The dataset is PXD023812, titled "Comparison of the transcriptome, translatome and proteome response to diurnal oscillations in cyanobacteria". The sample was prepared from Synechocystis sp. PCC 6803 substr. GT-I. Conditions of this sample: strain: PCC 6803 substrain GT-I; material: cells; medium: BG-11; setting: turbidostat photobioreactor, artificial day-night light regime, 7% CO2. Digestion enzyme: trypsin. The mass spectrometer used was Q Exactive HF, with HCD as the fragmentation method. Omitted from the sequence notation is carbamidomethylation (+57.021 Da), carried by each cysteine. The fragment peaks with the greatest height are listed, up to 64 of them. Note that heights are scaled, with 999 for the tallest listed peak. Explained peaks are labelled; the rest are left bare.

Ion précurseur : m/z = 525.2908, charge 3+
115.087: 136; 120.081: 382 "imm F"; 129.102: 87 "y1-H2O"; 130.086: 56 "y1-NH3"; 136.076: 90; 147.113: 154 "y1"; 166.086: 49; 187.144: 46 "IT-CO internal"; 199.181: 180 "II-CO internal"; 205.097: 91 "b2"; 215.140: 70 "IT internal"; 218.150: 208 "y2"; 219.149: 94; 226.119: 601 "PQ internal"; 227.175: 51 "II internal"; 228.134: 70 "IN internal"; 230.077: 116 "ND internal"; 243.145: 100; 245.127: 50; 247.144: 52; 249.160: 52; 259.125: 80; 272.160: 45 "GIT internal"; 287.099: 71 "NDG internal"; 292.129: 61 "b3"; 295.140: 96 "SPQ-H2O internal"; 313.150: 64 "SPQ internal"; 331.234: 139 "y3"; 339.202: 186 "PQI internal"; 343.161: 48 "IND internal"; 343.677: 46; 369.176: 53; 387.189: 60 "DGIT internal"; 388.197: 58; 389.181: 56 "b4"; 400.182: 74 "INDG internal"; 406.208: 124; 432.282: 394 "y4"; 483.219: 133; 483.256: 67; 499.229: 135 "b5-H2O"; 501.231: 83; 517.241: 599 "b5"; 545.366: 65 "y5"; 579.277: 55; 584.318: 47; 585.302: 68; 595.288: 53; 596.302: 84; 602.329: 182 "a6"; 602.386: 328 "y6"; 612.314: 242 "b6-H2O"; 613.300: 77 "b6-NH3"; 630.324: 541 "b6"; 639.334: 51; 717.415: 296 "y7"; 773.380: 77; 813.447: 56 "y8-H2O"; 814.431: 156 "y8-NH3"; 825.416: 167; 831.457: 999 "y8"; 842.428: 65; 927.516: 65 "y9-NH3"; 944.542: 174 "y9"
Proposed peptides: {"FGSPQIINDGITIAK": "secure"}
Modified residues: none
Chemical formula: C71H116N18O22
Matched intensity: 79%
Protein match: Chaperonin GroEL 1 (groEL1, Q05972)
Observed mass: 1572.851 Da
Order not shown by the fragments: F1-G2